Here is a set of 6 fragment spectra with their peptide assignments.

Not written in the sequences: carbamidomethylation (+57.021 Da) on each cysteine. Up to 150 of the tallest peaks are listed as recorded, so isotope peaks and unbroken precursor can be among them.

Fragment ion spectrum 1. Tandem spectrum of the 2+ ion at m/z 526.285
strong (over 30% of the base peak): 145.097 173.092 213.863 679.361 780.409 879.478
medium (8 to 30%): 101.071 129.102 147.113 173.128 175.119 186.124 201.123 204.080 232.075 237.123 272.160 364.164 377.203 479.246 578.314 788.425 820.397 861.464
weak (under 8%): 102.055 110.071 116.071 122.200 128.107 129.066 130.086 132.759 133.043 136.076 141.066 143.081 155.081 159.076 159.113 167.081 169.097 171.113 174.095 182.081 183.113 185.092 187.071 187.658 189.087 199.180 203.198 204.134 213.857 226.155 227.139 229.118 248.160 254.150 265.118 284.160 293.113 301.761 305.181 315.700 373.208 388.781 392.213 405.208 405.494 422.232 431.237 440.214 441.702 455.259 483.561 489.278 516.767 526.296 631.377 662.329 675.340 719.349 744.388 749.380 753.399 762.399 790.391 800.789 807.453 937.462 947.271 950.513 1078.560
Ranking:
1. TAVTTVSSGTK (0.99)
Molecular formula: C43H78N12O18
Backbone bonds with an ion: 10 of 10
Taxon: Homo sapiens
Precursor neutral mass: 1050.555 Da
Ion assignments: 129.102 [y1-H2O]; 130.086 [y1-NH3]; 141.066 [int GT-H2O]; 145.097 [a2]; 147.113 [y1]; 155.081 [b2-H2O]; 159.076 [int GT]; 171.113 [int AV]; 173.092 [b2]; 173.128 [int VT-CO]; 174.095 [b2 M+1]; 183.113 [int VT-H2O]; 201.123 [int VT]; 248.160 [y2]; 254.150 [b3-H2O]; 272.160 [b3]; 305.181 [y3]; 373.208 [b4]; 392.213 [y4]; 431.237 [y9-H2O(2+)]; 479.246 [y5]; 578.314 [y6]; 662.329 [y7-NH3]; 679.361 [y7]; 762.399 [y8-H2O]; 780.409 [y8]; 861.464 [y9-H2O]; 879.478 [y9]; 950.513 [y10]

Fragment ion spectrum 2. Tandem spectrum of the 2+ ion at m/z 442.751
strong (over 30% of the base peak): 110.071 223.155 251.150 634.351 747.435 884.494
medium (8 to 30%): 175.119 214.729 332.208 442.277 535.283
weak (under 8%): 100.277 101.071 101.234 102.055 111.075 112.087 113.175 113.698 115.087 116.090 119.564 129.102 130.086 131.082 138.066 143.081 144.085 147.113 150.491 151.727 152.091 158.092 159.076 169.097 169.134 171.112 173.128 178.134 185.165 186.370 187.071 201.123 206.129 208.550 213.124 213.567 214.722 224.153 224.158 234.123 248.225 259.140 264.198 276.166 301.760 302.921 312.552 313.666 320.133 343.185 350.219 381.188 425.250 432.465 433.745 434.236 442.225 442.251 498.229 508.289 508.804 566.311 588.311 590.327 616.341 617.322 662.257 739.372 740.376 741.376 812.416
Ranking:
1. HIVTGTTR (0.99)
Molecular formula: C37H65N13O12
Backbone bonds with an ion: 7 of 7
Taxon: Homo sapiens
Precursor neutral mass: 883.487 Da
Ion assignments: 110.071 [imm. H]; 111.075 [imm. H M+1]; 112.087 [imm. R-NH3]; 131.082 [int TG-CO]; 158.092 [y1-NH3]; 159.076 [int TG]; 173.128 [int VT-CO]; 175.119 [y1]; 201.123 [int VT]; 223.155 [a2]; 224.158 [a2 M+1]; 251.150 [b2]; 259.140 [y2-NH3]; 276.166 [y2]; 332.208 [b3-H2O]; 350.219 [b3]; 433.745 [parent-H2O(2+)]; 434.236 [y4]; 508.289 [b5]; 535.283 [y5]; 616.341 [y6-H2O]; 617.322 [y6-NH3]; 634.351 [y6]; 747.435 [y7]; 884.494 [parent]

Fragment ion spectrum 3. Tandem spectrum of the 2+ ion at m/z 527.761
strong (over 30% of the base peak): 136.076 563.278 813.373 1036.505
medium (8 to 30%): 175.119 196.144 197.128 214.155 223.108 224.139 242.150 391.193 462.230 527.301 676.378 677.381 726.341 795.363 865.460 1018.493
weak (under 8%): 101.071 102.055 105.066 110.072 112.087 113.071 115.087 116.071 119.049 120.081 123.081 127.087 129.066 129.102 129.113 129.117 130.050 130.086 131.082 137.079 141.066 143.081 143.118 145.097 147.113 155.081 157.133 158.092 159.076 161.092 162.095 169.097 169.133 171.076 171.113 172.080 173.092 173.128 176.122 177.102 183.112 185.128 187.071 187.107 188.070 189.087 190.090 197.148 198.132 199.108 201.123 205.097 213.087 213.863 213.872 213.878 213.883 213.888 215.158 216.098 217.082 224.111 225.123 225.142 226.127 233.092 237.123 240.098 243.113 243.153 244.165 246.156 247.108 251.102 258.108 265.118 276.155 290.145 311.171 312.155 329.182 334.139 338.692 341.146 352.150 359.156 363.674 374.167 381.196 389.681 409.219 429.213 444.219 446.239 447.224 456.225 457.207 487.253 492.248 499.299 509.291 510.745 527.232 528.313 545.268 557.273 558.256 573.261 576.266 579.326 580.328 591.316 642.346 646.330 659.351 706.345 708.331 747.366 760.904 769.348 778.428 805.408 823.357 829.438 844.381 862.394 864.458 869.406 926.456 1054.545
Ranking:
1. QLSYTATDR (0.99)
Molecular formula: C44H71N13O17
Backbone bonds with an ion: 8 of 8
Taxon: Homo sapiens
Precursor neutral mass: 1053.507 Da
Ion assignments: 101.071 [a1]; 112.087 [imm. R-NH3]; 129.113 [imm. R]; 136.076 [imm. Y]; 137.079 [imm. Y M+1]; 145.097 [int TA-CO]; 155.081 [int TA-H2O]; 158.092 [y1-NH3]; 173.092 [int TA]; 173.128 [int LS-CO]; 175.119 [y1]; 176.122 [y1 M+1]; 183.112 [int LS-H2O]; 189.087 [int TD-CO]; 190.090 [int TD-CO M+1]; 201.123 [int LS]; 214.155 [a2]; 215.158 [a2 M+1]; 217.082 [int TD]; 223.108 [y4-NH3(2+)]; 224.139 [b2-H2O]; 225.123 [b2-NH3]; 225.142 [b2-H2O M+1]; 226.127 [b2-NH3 M+1]; 233.092 [int SY-H2O]; 237.123 [int YT-CO]; 242.150 [b2]; 243.153 [b2 M+1]; 247.108 [int YT-H2O]; 251.102 [int SY]; 265.118 [int YT]; 290.145 [y2]; 311.171 [b3-H2O]; 312.155 [b3-NH3]; 329.182 [b3]; 334.139 [int SYT-H2O]; 352.150 [int SYT]; 363.674 [y6(2+)]; 374.167 [y3-NH3]; 391.193 [y3]; 444.219 [y4-H2O]; 462.230 [y4]; 492.248 [b4]; 545.268 [y5-H2O]; 563.278 [y5]; 576.266 [b5-NH3]; 708.331 [y6-H2O]; 726.341 [y6]; 747.366 [b7-H2O]; 795.363 [y7-H2O]; 813.373 [y7]; 862.394 [b8-H2O]; 926.456 [y8]

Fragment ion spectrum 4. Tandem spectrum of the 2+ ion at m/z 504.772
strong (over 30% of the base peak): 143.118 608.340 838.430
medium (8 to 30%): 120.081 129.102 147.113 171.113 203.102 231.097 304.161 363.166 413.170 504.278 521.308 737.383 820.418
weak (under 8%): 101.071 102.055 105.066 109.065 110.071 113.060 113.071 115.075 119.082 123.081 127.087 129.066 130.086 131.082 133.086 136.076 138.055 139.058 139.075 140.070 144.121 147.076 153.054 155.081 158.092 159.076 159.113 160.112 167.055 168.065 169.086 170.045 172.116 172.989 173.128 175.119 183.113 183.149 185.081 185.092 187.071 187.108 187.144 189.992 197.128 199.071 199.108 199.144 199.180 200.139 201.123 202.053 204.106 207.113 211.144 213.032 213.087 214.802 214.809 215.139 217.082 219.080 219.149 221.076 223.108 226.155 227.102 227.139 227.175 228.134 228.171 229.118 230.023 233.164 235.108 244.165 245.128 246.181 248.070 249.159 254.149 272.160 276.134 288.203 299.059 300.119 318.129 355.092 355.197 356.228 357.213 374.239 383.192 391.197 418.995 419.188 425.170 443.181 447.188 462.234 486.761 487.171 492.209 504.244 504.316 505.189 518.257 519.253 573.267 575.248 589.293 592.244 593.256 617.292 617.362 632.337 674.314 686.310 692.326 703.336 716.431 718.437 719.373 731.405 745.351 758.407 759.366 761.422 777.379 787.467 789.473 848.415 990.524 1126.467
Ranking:
1. GITESFQVK (0.99)
Molecular formula: C45H73N11O15
Backbone bonds with an ion: 7 of 8
Taxon: Homo sapiens
Precursor neutral mass: 1007.529 Da
Ion assignments: 101.071 [imm. Q]; 102.055 [imm. E]; 120.081 [imm. F]; 129.102 [y1-H2O]; 130.086 [y1-NH3]; 143.118 [a2]; 144.121 [a2 M+1]; 147.113 [y1]; 171.113 [b2]; 172.116 [b2 M+1]; 187.144 [int IT-CO]; 197.128 [int IT-H2O]; 199.071 [int ES-H2O]; 200.139 [int QV-CO]; 203.102 [int TE-CO]; 204.106 [int TE-CO M+1]; 207.113 [int SF-CO]; 213.087 [int TE-H2O]; 215.139 [int IT]; 217.082 [int ES]; 228.134 [int QV]; 228.171 [y2-H2O]; 231.097 [int TE]; 235.108 [int SF]; 244.165 [a3]; 246.181 [y2]; 254.149 [b3-H2O]; 272.160 [b3]; 276.134 [int FQ]; 300.119 [int TES-H2O]; 318.129 [int TES]; 356.228 [y3-H2O]; 357.213 [y3-NH3]; 363.166 [int SFQ]; 374.239 [y3]; 383.192 [b4-H2O]; 462.234 [int SFQV]; 492.209 [int ESFQ]; 521.308 [y4]; 608.340 [y5]; 617.292 [b6-H2O]; 719.373 [y6-H2O]; 737.383 [y6]; 745.351 [b7-H2O]; 820.418 [y7-H2O]; 838.430 [y7]

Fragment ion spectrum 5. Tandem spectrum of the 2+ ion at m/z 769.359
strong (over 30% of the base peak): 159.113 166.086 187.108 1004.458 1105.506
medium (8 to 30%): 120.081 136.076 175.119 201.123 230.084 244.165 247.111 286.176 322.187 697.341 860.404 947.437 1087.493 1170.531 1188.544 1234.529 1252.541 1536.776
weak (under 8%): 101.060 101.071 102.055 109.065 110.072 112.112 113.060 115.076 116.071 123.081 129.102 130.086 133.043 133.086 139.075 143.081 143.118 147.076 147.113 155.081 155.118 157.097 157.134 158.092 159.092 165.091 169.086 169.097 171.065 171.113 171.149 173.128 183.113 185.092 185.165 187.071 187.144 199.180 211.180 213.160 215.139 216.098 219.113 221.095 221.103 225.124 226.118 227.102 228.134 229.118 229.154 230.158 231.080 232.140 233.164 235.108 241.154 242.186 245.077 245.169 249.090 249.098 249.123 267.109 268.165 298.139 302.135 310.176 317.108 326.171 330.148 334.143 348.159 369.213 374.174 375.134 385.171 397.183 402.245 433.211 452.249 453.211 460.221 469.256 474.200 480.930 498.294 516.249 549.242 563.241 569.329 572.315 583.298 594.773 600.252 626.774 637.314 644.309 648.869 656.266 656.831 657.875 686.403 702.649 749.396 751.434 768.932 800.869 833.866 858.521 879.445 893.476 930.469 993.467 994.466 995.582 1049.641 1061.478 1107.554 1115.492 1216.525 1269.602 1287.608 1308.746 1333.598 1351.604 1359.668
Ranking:
1. SVVM(+15.99)TGSYNNFFR (0.99)
Molecular formula: C68H100N18O21S
Backbone bonds with an ion: 11 of 12
Taxon: Homo sapiens
Precursor neutral mass: 1536.703 Da
Ion assignments: 120.081 [imm. F]; 136.076 [imm. Y]; 158.092 [y1-NH3]; 159.113 [a2]; 169.097 [b2-H2O]; 175.119 [y1]; 187.108 [b2]; 221.095 [int M(+15.99)T-CO]; 231.080 [int M(+15.99)T-H2O]; 247.111 [int VM(+15.99)]; 249.090 [int M(+15.99)T]; 268.165 [b3-H2O]; 286.176 [b3]; 322.187 [y2]; 330.148 [int VM(+15.99)T-H2O]; 348.159 [int VM(+15.99)T]; 369.213 [b4-CH4SO]; 433.211 [b4]; 469.256 [y3]; 516.249 [b5-H2O]; 583.298 [y4]; 594.773 [y10-CH4SO(2+)]; 626.774 [y10(2+)]; 697.341 [y5]; 860.404 [y6]; 947.437 [y7]; 1004.458 [y8]; 1087.493 [y9-H2O]; 1105.506 [y9]; 1188.544 [y10-CH4SO]; 1216.525 [b11]; 1234.529 [y10-H2O]; 1252.541 [y10]; 1287.608 [y11-CH4SO]; 1333.598 [y11-H2O]; 1351.604 [y11]

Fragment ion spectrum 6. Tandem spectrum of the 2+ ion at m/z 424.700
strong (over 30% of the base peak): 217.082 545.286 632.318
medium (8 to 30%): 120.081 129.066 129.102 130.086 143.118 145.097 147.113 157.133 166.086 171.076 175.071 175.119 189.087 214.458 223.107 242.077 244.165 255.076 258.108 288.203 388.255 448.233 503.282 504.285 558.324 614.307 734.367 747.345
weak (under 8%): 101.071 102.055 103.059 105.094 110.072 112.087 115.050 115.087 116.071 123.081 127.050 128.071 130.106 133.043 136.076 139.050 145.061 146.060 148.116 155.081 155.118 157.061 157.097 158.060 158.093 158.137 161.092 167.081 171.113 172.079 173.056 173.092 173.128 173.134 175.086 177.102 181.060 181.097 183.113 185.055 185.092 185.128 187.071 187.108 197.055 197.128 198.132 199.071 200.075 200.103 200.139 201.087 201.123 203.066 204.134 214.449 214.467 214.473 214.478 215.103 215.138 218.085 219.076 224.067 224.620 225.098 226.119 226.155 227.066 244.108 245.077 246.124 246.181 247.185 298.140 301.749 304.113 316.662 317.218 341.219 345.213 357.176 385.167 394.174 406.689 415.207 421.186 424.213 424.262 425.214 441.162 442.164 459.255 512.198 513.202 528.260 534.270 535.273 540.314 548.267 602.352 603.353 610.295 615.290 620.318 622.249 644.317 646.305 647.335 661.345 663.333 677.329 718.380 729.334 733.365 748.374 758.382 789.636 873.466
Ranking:
1. TDSPCLR (0.99)
Molecular formula: C33H57N11O13S
Backbone bonds with an ion: 6 of 6
Taxon: Homo sapiens
Precursor neutral mass: 847.385 Da
Ion assignments: 112.087 [imm. R-NH3]; 133.043 [imm. C(cam)]; 158.093 [y1-NH3]; 175.119 [y1]; 189.087 [a2]; 199.071 [b2-H2O]; 200.075 [b2-H2O M+1]; 217.082 [b2]; 218.085 [b2 M+1]; 288.203 [y2]; 304.113 [b3]; 316.662 [y5(2+)]; 448.233 [y3]; 528.260 [y4-NH3]; 545.286 [y4]; 614.307 [y5-H2O]; 615.290 [y5-NH3]; 632.318 [y5]; 729.334 [y6-H2O]; 747.345 [y6]

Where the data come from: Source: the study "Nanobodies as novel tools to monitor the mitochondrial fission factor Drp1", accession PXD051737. The specimen is from Homo sapiens. Proteolysis was carried out with trypsin. The instrument in this experiment was Q Exactive HF. Multiply charged fragments may be listed at their singly charged m/z, since the data were charge-deconvoluted.